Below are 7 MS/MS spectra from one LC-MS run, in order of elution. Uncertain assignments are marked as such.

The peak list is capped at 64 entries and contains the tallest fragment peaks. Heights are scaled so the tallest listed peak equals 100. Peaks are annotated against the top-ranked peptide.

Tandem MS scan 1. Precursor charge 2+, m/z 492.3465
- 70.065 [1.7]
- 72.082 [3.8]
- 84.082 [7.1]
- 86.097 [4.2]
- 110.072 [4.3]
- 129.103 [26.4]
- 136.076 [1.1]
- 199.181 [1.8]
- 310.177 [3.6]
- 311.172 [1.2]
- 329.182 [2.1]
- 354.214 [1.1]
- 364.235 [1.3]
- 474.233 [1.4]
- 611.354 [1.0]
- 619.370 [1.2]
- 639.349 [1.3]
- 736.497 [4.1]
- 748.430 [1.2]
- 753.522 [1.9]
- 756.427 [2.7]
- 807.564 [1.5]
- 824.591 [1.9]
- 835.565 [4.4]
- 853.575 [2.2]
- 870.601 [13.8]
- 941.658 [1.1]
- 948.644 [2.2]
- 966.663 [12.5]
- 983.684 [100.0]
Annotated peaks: 753.52 -> b6, 736.50 -> b6-NH3, 835.57 -> b7-NH3, 983.68 -> prec, 72.08 -> immonium V, 84.08 -> immonium K-NH3, 86.10 -> immonium L/I
Rank 1: ALRRKKVL (tentative)
Apparently also in the isolation window: ILHHKHVV/2 at m/z 491.80, with 354.21 -> y3, 364.24 -> b3, 619.37 -> y5, 756.43 -> y6

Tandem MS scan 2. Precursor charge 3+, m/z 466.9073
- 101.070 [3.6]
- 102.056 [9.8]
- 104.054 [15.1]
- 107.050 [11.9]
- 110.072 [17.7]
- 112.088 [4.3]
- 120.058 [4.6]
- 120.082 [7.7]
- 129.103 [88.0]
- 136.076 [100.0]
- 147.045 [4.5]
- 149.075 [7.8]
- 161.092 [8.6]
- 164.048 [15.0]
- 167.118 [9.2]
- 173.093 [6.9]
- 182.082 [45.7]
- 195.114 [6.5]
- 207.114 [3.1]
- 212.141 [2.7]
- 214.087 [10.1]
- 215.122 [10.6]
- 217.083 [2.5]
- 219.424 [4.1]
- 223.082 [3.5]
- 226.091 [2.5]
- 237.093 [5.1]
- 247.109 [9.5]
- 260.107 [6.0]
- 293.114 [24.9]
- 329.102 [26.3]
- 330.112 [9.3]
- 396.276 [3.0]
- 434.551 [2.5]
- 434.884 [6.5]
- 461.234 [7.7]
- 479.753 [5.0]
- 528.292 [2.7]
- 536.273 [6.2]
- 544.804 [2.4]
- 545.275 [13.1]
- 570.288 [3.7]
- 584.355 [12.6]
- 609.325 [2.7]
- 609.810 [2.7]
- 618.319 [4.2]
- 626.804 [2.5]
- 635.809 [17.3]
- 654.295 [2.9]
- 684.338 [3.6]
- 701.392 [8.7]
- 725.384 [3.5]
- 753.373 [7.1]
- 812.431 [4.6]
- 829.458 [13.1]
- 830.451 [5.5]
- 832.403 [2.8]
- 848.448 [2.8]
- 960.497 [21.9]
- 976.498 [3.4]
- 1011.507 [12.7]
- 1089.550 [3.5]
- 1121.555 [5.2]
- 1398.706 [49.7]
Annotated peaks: 182.08 -> y1 +Y, 1011.51 -> y8, 570.29 -> y9++ +Q, 635.81 -> y10++ +M, 960.50 -> b8, 544.80 -> b9++ +K, 609.33 -> b10++ +E, 293.11 -> y2-H2O, 1121.56 -> y9-H2O, 626.80 -> y10-H2O++, 461.23 -> prec-NH3+++, 1398.71 -> prec, 101.07 -> immonium Q, 102.06 -> immonium E, 104.05 -> immonium M, 112.09 -> immonium R-NH3, 136.08 -> immonium Y
Rank 1: KMQSERLSKEY (firm)
Bonds covered: 6 of 10; Residues whose order the peaks leave open: S4-S8

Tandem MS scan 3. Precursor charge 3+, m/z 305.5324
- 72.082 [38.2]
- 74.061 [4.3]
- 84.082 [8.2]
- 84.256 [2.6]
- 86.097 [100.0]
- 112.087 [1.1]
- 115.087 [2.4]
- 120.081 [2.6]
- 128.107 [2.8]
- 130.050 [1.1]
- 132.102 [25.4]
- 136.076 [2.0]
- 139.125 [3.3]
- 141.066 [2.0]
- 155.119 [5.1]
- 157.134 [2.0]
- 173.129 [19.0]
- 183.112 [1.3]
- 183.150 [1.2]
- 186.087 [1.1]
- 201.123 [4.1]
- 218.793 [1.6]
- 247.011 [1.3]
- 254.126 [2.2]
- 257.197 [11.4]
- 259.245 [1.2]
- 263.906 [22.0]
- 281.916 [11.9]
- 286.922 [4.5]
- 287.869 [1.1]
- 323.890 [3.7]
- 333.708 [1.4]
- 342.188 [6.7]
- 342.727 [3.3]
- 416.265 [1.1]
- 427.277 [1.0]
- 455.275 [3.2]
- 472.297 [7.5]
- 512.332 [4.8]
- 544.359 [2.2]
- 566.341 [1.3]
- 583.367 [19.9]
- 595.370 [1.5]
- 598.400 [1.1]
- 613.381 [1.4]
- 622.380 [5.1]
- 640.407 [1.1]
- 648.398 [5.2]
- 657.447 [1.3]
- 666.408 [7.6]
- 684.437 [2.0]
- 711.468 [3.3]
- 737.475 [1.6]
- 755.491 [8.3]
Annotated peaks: 132.10 -> y1 +L, 186.09 -> b2 +AN, 342.19 -> b3 +R, 455.28 -> b4 +L, 583.37 -> b5 +K, 566.34 -> b5-NH3, 666.41 -> b6-H2O, 333.71 -> b6-H2O++, 427.28 -> a4, 173.13 -> int TV-CO, 183.11 -> int TV-H2O, 201.12 -> int TV, 512.33 -> int NRLK, 72.08 -> immonium V, 74.06 -> immonium T, 84.08 -> immonium K-NH3, 86.10 -> immonium L/I, 112.09 -> immonium R-NH3
Rank 1: ANRLKTVL (good)
Bonds covered: 5 of 7; Residues whose order the peaks leave open: A1-N2, T6-V7

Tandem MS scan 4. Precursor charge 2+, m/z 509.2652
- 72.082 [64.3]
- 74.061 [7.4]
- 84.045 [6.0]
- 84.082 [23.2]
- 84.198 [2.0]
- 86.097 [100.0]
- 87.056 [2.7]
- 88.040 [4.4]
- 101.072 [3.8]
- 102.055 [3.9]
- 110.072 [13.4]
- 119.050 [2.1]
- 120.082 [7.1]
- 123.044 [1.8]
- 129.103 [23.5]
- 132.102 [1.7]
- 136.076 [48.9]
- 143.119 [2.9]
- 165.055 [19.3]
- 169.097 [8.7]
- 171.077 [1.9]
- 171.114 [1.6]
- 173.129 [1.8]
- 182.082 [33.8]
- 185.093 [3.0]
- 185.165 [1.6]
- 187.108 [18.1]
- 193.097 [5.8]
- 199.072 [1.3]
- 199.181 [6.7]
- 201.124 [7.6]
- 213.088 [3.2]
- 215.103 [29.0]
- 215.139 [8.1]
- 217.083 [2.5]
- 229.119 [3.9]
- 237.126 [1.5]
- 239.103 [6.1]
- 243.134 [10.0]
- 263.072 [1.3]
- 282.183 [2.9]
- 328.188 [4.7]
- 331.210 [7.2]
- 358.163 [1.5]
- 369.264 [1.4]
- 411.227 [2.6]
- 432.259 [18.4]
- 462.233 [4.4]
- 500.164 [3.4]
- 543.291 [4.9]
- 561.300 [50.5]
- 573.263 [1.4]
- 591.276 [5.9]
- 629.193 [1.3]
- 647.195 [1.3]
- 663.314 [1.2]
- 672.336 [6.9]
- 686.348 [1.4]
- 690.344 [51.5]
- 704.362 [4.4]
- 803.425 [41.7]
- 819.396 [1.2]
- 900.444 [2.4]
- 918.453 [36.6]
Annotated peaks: 331.21 -> y3 +GRV, 432.26 -> y4 +T, 561.30 -> y5 +E, 690.34 -> y6 +E, 803.43 -> y7 +L, 918.45 -> y8 +D, 215.10 -> b2 +VD, 328.19 -> b3 +L, 900.44 -> b8, 543.29 -> y5-H2O, 672.34 -> y6-H2O, 187.11 -> a2, 201.12 -> int DL-CO, 215.14 -> int LE-CO, 229.12 -> int DL, 243.13 -> int LE, 358.16 -> int DLE, 72.08 -> immonium V, 74.06 -> immonium T, 84.05 -> immonium E-H2O, 86.10 -> immonium L/I, 88.04 -> immonium D, 102.06 -> immonium E
Rank 1: VDLEETGRV (firm)
Bonds covered: 7 of 8; Residues whose order the peaks leave open: G7-R8

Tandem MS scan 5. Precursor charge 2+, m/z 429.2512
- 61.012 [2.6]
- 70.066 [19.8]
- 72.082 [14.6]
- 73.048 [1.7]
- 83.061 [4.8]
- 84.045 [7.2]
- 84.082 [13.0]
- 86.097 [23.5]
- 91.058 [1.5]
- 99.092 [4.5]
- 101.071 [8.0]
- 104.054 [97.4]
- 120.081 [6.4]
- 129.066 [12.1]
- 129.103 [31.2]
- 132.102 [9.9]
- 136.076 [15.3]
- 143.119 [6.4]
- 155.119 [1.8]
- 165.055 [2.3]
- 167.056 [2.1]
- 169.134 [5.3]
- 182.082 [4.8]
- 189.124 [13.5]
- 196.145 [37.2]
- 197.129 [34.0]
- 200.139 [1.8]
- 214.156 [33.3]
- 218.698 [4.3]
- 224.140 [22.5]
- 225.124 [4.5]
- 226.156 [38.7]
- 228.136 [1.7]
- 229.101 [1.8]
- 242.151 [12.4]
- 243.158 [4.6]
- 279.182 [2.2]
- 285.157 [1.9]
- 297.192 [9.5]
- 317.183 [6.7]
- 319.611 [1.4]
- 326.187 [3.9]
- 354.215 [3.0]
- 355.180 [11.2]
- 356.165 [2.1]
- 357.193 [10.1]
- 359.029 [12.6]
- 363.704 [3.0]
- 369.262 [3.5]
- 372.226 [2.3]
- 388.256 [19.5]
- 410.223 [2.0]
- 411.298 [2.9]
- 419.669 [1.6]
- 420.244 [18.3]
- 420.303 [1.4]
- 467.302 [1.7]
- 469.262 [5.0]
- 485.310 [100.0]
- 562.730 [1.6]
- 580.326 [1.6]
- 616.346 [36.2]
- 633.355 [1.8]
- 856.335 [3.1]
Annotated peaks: 132.10 -> y1 +L, 189.12 -> y2 +G, 388.26 -> y4 +KA, 485.31 -> y5 +P, 243.16 -> y5++, 616.35 -> y6 +M, 242.15 -> b2 +QI, 363.70 -> b7++, 224.14 -> b2-H2O, 225.12 -> b2-NH3, 355.18 -> b3-H2O, 356.17 -> b3-NH3, 580.33 -> b5-H2O, 326.19 -> b6-H2O++, 101.07 -> a1, 214.16 -> a2, 420.24 -> prec-H2O++, 129.07 -> int AG, 200.14 -> int KA, 226.16 -> int PK, 229.10 -> int MP, 297.19 -> int PKA, 354.22 -> int PKAG, 70.07 -> immonium P, 84.05 -> immonium Q-NH3, 84.08 -> immonium K-NH3, 86.10 -> immonium L/I, 104.05 -> immonium M
Rank 1: QIMPKAGL (good)
Bonds covered: 5 of 7; Residues whose order the peaks leave open: Q1-I2, K5-A6

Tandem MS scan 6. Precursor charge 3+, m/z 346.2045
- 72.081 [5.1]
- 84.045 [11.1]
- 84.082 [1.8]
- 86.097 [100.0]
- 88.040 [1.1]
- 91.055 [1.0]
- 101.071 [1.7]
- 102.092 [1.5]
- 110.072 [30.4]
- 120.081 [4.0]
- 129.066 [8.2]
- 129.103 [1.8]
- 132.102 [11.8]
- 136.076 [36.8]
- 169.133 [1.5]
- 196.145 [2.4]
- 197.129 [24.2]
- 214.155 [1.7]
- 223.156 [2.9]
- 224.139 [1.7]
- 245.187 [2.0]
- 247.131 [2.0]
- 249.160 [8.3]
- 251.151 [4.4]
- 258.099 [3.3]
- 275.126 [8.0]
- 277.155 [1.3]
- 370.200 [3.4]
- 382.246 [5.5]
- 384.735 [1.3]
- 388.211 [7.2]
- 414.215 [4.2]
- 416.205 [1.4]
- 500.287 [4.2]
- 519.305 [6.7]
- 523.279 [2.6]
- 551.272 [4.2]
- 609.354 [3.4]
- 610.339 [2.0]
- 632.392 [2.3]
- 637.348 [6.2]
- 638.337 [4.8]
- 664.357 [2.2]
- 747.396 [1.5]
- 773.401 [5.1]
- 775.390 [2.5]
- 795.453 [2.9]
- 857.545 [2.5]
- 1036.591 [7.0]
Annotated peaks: 132.10 -> y1 +L, 245.19 -> y2 +I, 382.25 -> y3 +H, 519.31 -> y4 +H, 632.39 -> y5 +L, 795.45 -> y6 +Y, 224.14 -> b2-H2O, 500.29 -> b4-H2O, 637.35 -> b5-H2O, 638.34 -> b5-NH3, 775.39 -> b6-NH3, 101.07 -> a1, 214.16 -> a2, 1036.59 -> prec, 223.16 -> int LH-CO, 247.13 -> int HH-CO, 249.16 -> int IY-CO, 251.15 -> int LH, 275.13 -> int HH, 277.16 -> int IY, 388.21 -> int LHH, 414.22 -> int YLH, 551.27 -> int YLHH, 84.05 -> immonium Q-NH3, 86.10 -> immonium L/I, 110.07 -> immonium H, 136.08 -> immonium Y
Rank 1: QIYLHHIL (firm)
Bonds covered: 6 of 7; Residues whose order the peaks leave open: Q1-I2

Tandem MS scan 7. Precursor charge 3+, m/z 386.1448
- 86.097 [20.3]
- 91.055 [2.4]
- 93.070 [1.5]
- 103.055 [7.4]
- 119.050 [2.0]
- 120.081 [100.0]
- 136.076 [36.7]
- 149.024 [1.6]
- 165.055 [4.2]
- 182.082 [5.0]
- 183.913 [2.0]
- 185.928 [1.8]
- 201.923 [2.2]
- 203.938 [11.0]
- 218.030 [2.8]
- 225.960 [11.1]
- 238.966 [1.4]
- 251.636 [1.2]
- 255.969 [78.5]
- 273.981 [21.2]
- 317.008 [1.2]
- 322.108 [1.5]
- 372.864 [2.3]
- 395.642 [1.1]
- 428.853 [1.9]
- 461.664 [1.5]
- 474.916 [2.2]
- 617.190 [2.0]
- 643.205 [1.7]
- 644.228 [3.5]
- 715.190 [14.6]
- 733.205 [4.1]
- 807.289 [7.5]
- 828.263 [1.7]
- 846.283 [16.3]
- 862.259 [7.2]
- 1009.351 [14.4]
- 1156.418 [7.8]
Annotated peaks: nothing assigned
Rank 1: no confident match

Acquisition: Species of origin: Homo sapiens. Sample conditions: extract: MHC class I immunoprecipitated peptides. Data were acquired on peptides that had not been treated with a protease. The spectra were recorded on orbitrap.